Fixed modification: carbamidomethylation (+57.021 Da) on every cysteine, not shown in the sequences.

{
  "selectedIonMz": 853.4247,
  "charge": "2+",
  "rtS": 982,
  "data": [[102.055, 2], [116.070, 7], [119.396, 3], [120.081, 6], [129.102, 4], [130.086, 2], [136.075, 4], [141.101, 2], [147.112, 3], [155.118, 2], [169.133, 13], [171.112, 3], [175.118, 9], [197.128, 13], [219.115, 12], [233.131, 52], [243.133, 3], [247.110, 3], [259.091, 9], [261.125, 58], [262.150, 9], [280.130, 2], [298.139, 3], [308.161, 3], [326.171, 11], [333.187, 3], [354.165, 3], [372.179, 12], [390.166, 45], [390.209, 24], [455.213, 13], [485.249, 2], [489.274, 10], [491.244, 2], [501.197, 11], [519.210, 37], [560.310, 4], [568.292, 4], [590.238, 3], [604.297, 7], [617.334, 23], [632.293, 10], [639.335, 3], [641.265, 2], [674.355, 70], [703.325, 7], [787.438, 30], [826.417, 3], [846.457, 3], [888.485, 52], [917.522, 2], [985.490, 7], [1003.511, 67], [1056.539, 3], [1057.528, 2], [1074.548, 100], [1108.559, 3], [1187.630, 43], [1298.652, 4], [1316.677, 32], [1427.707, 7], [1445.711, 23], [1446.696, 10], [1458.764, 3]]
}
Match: M(+15.99)LEELADTLGGAVGASR, 99%
Mods: oxidation on M1 | Precursor mass error: -0.2 ppm | Explained intensity: 87% | Bond coverage: 15 of 16 | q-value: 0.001 | Source protein: Electron transfer flavoprotein subunit alpha, mitochondrial (etfa, Q54FD7) | Protein positions: 254-270 | Taxon: Dictyostelium discoideum | Residues whose order the peaks leave open: M1-L2
Ions assigned:
| m/z | ion |
|---|---|
| 175.118 | y1 |
| 262.150 | y2 |
| 333.187 | y3 |
| 390.209 | y4 |
| 489.274 | y5 |
| 560.310 | y6 |
| 617.334 | y7 |
| 674.355 | y8 |
| 787.438 | y9 |
| 888.485 | y10 |
| 1003.511 | y11 |
| 1074.548 | y12 |
| 1187.630 | y13 |
| 1316.677 | y14 |
| 1445.711 | y15 |
| 261.125 | b2 |
| 390.166 | b3 |
| 519.210 | b4 |
| 632.293 | b5 |
| 703.325 | b6 |
| 985.490 | y11-H2O |
| 1056.539 | y12-H2O |
| 1057.528 | y12-NH3 |
| 1298.652 | y14-H2O |
| 1427.707 | y15-H2O |
| 197.128 | b2-CH4SO |
| 326.171 | b3-CH4SO |
| 455.213 | b4-CH4SO |
| 501.197 | b4-H2O |
| 568.292 | b5-CH4SO |
| 639.335 | b6-CH4SO |
| 233.131 | a2 |
| 604.297 | a5 |
| 171.112 | internal LG |
| 243.133 | internal LE |
| 259.091 | internal EE |
| 102.055 | immonium E |

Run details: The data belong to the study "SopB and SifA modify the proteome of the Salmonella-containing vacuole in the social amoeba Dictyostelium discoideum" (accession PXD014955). Species in the dataset: Dictyostelium discoideum and Salmonella enterica subsp. enterica serovar Typhimurium str. 14028S. The study asks how the Salmonella Typhimurium effectors SopB and SifA remodel the Salmonella-containing vacuole in the amoeba Dictyostelium discoideum. Fractions enriched in the vacuoles were isolated from amoebae infected with wild-type, sopB or sifA bacteria and analysed by gel-fractionated shotgun proteomics. Proteins were proteolysed with trypsin. Instrument = Q Exactive; fragmentation = HCD.